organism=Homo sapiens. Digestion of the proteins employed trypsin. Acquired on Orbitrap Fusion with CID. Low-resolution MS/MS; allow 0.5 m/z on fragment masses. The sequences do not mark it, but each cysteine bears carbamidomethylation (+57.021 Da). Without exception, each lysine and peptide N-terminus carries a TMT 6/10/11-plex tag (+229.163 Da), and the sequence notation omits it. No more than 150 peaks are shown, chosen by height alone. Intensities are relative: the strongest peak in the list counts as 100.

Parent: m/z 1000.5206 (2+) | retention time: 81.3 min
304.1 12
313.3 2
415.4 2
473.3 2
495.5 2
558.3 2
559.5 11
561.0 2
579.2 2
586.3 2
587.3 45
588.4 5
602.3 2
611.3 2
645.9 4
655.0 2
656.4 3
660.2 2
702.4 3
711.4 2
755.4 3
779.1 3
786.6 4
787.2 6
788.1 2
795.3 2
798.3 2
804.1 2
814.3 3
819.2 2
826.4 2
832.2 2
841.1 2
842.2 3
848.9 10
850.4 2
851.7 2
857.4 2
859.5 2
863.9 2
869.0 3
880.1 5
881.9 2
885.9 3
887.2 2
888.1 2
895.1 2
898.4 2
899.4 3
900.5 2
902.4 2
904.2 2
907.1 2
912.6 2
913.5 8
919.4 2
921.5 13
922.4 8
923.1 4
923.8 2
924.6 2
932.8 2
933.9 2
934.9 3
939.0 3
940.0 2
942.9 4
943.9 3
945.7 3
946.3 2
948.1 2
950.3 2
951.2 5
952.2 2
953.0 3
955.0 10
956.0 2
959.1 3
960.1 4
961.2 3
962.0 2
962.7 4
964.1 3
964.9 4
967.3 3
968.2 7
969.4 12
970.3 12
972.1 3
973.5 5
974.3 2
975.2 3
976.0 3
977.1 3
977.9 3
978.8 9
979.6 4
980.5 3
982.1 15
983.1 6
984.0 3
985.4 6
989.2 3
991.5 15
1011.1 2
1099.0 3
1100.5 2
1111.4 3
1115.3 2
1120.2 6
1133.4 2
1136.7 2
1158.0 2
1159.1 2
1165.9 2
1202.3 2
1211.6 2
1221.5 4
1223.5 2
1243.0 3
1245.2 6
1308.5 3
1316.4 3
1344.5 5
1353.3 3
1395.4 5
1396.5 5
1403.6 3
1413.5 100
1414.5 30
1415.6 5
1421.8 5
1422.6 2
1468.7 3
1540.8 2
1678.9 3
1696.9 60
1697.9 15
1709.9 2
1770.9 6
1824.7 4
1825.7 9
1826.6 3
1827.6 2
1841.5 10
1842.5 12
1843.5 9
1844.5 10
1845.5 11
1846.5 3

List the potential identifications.
- KPASFMTSICDER (99%)

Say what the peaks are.
m/z 304.1: y2+
m/z 559.5: a1+
m/z 587.3: b1+
m/z 588.4: b1+ iso1
m/z 656.4: a2+
m/z 755.4: b3+
m/z 848.9: b11++
m/z 913.5: b12++
m/z 991.5: parent-H2O++
m/z 1316.4: y11+
m/z 1396.5: y12-NH3+
m/z 1413.5: y12+
m/z 1414.5: y12+ iso1
m/z 1421.8: b9+
m/z 1422.6: b9+ iso1
m/z 1696.9: b11+
m/z 1697.9: b11+ iso1
m/z 1825.7: b12+
m/z 1826.6: b12+ iso1

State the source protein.
ATP-citrate synthase (ACLY, P53396), residues 836 to 848.

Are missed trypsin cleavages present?
Count: 0.